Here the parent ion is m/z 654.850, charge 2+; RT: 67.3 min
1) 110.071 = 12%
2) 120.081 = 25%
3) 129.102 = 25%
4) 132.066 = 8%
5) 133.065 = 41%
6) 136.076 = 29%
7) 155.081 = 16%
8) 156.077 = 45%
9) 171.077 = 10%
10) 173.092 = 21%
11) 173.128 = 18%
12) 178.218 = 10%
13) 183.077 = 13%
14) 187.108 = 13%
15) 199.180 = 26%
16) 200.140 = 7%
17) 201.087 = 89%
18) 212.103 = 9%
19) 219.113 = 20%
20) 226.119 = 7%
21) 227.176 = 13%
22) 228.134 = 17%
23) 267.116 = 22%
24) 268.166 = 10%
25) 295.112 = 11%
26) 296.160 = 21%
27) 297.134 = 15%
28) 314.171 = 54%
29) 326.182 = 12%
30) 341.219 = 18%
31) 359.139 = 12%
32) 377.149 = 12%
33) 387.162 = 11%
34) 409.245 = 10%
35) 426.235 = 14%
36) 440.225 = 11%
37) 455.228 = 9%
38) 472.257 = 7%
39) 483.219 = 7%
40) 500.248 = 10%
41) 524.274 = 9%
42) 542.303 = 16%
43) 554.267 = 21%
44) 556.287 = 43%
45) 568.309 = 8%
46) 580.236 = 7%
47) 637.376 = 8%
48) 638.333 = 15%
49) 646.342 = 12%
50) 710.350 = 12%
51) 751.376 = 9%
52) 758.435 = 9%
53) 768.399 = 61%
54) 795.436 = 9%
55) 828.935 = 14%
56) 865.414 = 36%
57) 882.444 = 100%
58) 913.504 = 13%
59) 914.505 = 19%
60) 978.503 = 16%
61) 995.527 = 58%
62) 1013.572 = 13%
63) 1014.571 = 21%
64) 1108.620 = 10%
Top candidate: EALLNITNNGIH
Probability: 0.99
Other possibilities: none in contention
Modified residues: none
Monoisotopic mass: 1307.6834 Da
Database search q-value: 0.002
Protein match: Short/branched chain specific acyl-CoA dehydrogenase, mitochondrial (ACADSB, P45954)
Protein positions: 39-50
Measured neutral mass: 1307.685 Da
Fragment annotation: 882.444 (y8), 201.087 (b2), 768.399 (y7), 995.527 (y9), 314.171 (b3), 156.077 (y1), 865.414 (y8-NH3), 199.180 (LL-CO internal), 554.267 (y5), 296.160 (b3-H2O), 173.092 (a2), 341.219 (LLN internal), 228.134 (LN internal), 978.503 (y9-NH3), 183.077 (b2-H2O), 227.176 (LL internal), 326.182 (y3), 110.071 (imm H), 646.342 (prec-NH3++), 387.162 (TNNG internal), 440.225 (y4), 409.245 (b4-H2O), 1108.620 (y10), 524.274 (b5-NH3), 751.376 (y7-NH3), 200.140 (LN-CO internal)

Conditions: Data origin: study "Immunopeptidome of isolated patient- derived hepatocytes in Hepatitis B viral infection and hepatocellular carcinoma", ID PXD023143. The specimen is from Homo sapiens. Experimental condition: extract: HLA-I bound peptides (immunoprecipitation). Peptides analyzed as is, no protease digest. Precursors were fragmented using HCD; instrument: Orbitrap Fusion Lumos.